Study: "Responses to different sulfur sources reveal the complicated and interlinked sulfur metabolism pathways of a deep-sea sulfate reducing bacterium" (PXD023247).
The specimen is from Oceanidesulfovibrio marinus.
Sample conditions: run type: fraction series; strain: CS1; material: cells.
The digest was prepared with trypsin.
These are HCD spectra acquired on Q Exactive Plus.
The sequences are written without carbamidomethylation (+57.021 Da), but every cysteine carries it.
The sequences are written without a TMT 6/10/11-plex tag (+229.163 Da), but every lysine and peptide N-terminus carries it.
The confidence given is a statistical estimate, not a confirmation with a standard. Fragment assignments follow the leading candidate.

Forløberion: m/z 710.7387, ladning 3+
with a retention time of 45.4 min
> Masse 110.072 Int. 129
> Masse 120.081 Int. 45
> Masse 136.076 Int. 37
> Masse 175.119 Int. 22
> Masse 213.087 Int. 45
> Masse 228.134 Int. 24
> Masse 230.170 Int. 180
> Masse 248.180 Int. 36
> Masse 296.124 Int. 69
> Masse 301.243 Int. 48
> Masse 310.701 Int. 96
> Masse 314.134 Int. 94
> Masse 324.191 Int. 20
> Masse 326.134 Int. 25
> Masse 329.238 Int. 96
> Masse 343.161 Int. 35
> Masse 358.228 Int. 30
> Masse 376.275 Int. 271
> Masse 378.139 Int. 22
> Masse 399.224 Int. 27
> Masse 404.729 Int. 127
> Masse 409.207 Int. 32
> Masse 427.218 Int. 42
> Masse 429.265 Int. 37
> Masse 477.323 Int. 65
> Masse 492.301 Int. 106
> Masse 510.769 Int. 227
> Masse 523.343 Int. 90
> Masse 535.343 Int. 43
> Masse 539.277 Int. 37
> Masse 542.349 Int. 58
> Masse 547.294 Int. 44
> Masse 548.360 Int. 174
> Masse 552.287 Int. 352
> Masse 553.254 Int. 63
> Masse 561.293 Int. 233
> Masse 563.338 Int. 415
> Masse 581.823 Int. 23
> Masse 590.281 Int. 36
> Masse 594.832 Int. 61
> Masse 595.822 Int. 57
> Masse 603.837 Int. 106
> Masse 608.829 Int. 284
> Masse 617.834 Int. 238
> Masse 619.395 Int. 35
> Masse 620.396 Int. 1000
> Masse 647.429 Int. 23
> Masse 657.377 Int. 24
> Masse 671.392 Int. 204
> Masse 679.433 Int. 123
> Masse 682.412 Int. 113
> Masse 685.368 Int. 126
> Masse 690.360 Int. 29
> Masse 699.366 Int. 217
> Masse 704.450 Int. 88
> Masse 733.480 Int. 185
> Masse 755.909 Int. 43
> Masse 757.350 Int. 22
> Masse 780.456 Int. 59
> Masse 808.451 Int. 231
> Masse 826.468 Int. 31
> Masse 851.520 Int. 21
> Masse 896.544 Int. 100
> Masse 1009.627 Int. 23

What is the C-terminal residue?
Residue: lysine (K).

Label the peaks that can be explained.
Imm-H at 110.07; Imm-F at 120.08; Imm-Y at 136.08; internal PD at 213.09; tag ion at 230.17; internal PDT-H2O at 296.12; y3^2 at 310.70; internal PDT at 314.13; b1 at 358.23; y1 at 376.28; b5^2 at 404.73; internal PDTL at 427.22; b2 at 429.27; b7^2 at 510.77; y2 at 523.34; b3 at 542.35; b8-H2O^2 at 552.29; b8^2 at 561.29; internal PDTLY at 590.28; b9-H2O^2 at 608.83; b9^2 at 617.83; y3 at 620.40; b4 at 671.39; b10-H2O^2 at 690.36; b10^2 at 699.37; y4 at 733.48; b11^2 at 755.91; a5 at 780.46; b5 at 808.45; y5 at 896.54; y6 at 1009.63

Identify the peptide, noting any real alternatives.
QAIEHPDTLYLPFK, 99%